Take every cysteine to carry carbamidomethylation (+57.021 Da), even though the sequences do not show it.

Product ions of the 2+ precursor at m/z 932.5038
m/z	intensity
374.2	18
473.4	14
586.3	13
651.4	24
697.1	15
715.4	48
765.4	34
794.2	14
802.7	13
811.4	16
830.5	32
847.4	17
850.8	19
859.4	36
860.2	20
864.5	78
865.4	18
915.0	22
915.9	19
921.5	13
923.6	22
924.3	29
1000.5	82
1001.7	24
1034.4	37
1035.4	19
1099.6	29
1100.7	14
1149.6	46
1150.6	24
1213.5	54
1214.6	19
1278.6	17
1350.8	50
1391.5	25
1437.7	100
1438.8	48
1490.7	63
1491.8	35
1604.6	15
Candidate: AGNAISHNVGIDELVNIK, probability 99%
Elemental formula: C80H134N24O27
Share of listed intensity explained: 90%
Bonds covered: 13 of 17
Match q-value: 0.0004
Source protein: Aldehyde-alcohol dehydrogenase (adhE, A0A136WFY6)
Position in protein: 441-458
Termini: one end was not made by the enzyme
Stretches of unproven order: A1-N3, A4-I5, I17-K18
Peak annotations:
374.2	18	y3+
473.4	14	y4+
586.3	13	y5+
651.4	24	b7+
697.1	15	none
715.4	48	y6+
765.4	34	b8+
794.2	14	none
802.7	13	none
811.4	16	y15++
830.5	32	y7+
847.4	17	b9-NH3+
850.8	19	none
859.4	36	b17++ or y16-H2O++
860.2	20	none
864.5	78	b9+
865.4	18	b9+ isotope
915.0	22	none
915.9	19	none
921.5	13	b10+
923.6	22	precursor-H2O++
924.3	29	precursor-NH3++
1000.5	82	y9+
1001.7	24	y9+ isotope
1034.4	37	b11+
1035.4	19	b11+ isotope
1099.6	29	y10+
1100.7	14	y10+ isotope
1149.6	46	b12+
1150.6	24	b12+ isotope
1213.5	54	y11+
1214.6	19	y11+ isotope
1278.6	17	b13+
1350.8	50	y12+
1391.5	25	b14+
1437.7	100	y13+
1438.8	48	y13+ isotope
1490.7	63	b15+
1491.8	35	b15+ isotope
1604.6	15	b16+

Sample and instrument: Species listed for the study: Acetobacterium wieringae and Anaerotignum neopropionicum DSM 3847. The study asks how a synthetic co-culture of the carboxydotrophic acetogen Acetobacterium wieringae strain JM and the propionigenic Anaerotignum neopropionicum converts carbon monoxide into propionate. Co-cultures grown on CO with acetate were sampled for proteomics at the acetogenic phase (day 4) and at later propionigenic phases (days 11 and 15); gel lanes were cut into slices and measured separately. Conditions of this sample: strain: Acetobacterium wieringae strain JM + Anaerotignum neopropionicum DSM 3847; material: cell pellet; treatment: carbon monoxide with 20 mM acetate; medium: basal medium with 1 mM formate, 0.1 g/L yeast extract, 20 mM acetate, CO/N2/CO2 (50:30:20) headspace; time: day 4; extract: SDS lysate, in-gel trypsin digest; fraction: gel slice 1. Digestion: trypsin. The spectra come from LTQ Orbitrap, and fragmentation was by CID. Fragments were measured at unit resolution, so match them within 0.5 m/z.